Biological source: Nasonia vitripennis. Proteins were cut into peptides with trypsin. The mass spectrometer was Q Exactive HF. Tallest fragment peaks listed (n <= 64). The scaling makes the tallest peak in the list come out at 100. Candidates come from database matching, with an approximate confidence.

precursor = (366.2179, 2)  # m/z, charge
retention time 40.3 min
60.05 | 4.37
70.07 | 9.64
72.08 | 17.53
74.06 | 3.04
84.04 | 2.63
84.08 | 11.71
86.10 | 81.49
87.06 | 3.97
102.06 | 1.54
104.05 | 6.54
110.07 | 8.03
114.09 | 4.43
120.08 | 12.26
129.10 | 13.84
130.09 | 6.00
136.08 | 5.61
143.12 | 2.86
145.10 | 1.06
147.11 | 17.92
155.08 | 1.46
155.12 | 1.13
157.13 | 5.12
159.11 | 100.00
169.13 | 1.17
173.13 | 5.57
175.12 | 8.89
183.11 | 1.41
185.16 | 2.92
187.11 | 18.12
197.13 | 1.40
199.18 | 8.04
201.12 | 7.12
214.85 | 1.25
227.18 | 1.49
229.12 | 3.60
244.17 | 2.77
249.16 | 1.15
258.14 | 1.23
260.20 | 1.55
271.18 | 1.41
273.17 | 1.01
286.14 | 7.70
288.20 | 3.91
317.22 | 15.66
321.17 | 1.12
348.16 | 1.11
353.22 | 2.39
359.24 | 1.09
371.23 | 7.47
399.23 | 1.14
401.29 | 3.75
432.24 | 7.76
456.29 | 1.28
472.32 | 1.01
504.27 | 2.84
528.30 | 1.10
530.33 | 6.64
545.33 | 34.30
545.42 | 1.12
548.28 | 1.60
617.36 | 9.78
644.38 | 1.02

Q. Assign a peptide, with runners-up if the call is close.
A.
#1 SVLDGIK	almost certain

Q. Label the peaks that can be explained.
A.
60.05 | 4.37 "a1"
70.07 | 9.64 "n/a"
72.08 | 17.53 "Imm-V"
74.06 | 3.04 "n/a"
84.04 | 2.63 "n/a"
84.08 | 11.71 "Imm-K-NH3"
86.10 | 81.49 "Imm-L/I"
87.06 | 3.97 "n/a"
102.06 | 1.54 "n/a"
104.05 | 6.54 "n/a"
110.07 | 8.03 "n/a"
114.09 | 4.43 "n/a"
120.08 | 12.26 "n/a"
129.10 | 13.84 "y1-H2O"
130.09 | 6.00 "y1-NH3"
136.08 | 5.61 "n/a"
143.12 | 2.86 "n/a"
145.10 | 1.06 "n/a"
147.11 | 17.92 "y1"
155.08 | 1.46 "n/a"
155.12 | 1.13 "n/a"
157.13 | 5.12 "n/a"
159.11 | 100.00 "a2"
169.13 | 1.17 "n/a"
173.13 | 5.57 "n/a"
175.12 | 8.89 "n/a"
183.11 | 1.41 "n/a"
185.16 | 2.92 "n/a"
187.11 | 18.12 "b2"
197.13 | 1.40 "n/a"
199.18 | 8.04 "n/a"
201.12 | 7.12 "int. LD-CO"
214.85 | 1.25 "n/a"
227.18 | 1.49 "n/a"
229.12 | 3.60 "int. LD"
244.17 | 2.77 "n/a"
249.16 | 1.15 "n/a"
258.14 | 1.23 "n/a"
260.20 | 1.55 "y2"
271.18 | 1.41 "n/a"
273.17 | 1.01 "y5++"
286.14 | 7.70 "int. LDG"
288.20 | 3.91 "n/a"
317.22 | 15.66 "y3"
321.17 | 1.12 "n/a"
348.16 | 1.11 "n/a"
353.22 | 2.39 "n/a"
359.24 | 1.09 "n/a"
371.23 | 7.47 "n/a"
399.23 | 1.14 "int. LDGI"
401.29 | 3.75 "n/a"
432.24 | 7.76 "y4"
456.29 | 1.28 "n/a"
472.32 | 1.01 "n/a"
504.27 | 2.84 "n/a"
528.30 | 1.10 "y5-NH3"
530.33 | 6.64 "n/a"
545.33 | 34.30 "y5"
545.42 | 1.12 "n/a"
548.28 | 1.60 "n/a"
617.36 | 9.78 "n/a"
644.38 | 1.02 "n/a"

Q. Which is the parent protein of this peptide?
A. Dynein beta chain, ciliary (A0A7M7H569), residues 1996 to 2002.

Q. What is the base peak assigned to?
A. m/z 159.11 = a2; the first 2 residues (SV), charge 1+, minus CO.

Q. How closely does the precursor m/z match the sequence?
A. The mass error is -1.7 ppm, as the calculated m/z is 366.2185.